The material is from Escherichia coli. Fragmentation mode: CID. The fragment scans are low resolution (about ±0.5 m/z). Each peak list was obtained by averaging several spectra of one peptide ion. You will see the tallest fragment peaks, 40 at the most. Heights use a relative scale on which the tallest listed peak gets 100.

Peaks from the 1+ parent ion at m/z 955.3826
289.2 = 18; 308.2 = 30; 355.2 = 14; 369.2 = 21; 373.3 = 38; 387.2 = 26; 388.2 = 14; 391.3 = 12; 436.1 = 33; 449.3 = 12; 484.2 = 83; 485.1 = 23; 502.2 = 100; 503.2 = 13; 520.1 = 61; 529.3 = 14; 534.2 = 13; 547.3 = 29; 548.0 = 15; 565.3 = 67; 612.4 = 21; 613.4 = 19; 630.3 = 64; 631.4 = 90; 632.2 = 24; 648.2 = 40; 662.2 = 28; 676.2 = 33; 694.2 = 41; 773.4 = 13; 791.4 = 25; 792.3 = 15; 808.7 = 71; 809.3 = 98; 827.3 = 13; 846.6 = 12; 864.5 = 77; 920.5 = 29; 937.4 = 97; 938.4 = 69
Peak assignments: 391.3 = y3 +EDK, 520.1 = y4 +E, 648.2 = y5 +Q, 308.2 = b2 +FC(cam), 436.1 = b3 +Q, 565.3 = b4 +E, 694.2 = b5 +E, 809.3 = b6 +D, 502.2 = y4-H2O, 630.3 = y5-H2O, 547.3 = b4-H2O, 676.2 = b5-H2O, 937.4 = precursor-H2O, 503.2 = y4-H2O+i
ID: FC(cam)QEEDK, probability 0.99
Modified residues: carbamidomethylation on C2
Elemental formula: C39H58N10O16S
Matched intensity: 47%
Backbone bonds with an ion: 5 of 6
From protein: Fructose-1,6-bisphosphatase class 1 (fbp, P0A993)
Organism: Escherichia coli
Order not fixed by the main ion series: F1-C2